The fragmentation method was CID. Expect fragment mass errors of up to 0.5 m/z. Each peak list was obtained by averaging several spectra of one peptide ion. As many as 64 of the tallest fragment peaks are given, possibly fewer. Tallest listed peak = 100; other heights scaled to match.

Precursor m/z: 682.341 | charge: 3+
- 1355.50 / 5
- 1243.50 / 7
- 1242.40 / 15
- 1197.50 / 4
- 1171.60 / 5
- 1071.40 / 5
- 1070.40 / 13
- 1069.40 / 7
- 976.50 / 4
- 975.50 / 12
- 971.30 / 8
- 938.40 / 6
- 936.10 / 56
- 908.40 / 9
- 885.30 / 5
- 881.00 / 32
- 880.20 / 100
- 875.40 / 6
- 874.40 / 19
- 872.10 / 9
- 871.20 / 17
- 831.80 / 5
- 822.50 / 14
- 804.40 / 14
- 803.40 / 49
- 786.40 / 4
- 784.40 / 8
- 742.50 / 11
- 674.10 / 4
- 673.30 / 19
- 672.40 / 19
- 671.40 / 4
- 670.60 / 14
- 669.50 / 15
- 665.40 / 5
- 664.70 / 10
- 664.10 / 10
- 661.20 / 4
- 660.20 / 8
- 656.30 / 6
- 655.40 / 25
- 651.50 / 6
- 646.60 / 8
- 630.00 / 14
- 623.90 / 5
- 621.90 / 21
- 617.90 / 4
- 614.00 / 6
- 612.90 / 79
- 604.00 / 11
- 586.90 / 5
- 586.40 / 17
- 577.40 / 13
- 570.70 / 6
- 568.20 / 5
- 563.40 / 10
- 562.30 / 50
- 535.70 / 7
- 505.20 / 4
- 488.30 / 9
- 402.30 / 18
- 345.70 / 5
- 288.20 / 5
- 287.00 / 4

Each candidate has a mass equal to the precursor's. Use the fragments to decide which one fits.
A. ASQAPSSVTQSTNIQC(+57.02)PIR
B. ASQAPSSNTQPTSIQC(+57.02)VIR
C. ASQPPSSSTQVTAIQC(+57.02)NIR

Option: C; peptide: ASQPPSSSTQVTAIQC(+57.02)NIR.

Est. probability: 0.99
Peak annotations: 288.20 (y2), 402.30 (y3), 562.30 (y4), 345.70 (y5²⁺), 803.40 (y6), 874.40 (y7), 975.50 (y8), 488.30 (y8²⁺), 880.20 (y16²⁺), 287.00 (b3), 568.20 (b6), 655.40 (b7), 971.30 (b10), 1070.40 (b11), 535.70 (b11²⁺), 1171.60 (b12), 586.40 (b12²⁺), 1242.40 (b13), 621.90 (b13²⁺), 1355.50 (b14), 936.10 (b18²⁺), 672.40 (y5-H2O), 786.40 (y6-NH3), 577.40 (b12-H2O²⁺), 612.90 (b13-H2O²⁺), 669.50 (b14-H2O²⁺), 742.50 (b15²⁺ or b8), 822.50 (b16²⁺ or y15-H2O²⁺), 563.40 (y4 M+1), 656.30 (b7 M+1), 804.40 (y6 M+1), 875.40 (y7 M+1), 976.50 (y8 M+1), 1071.40 (b11 M+1), 1243.50 (b13 M+1)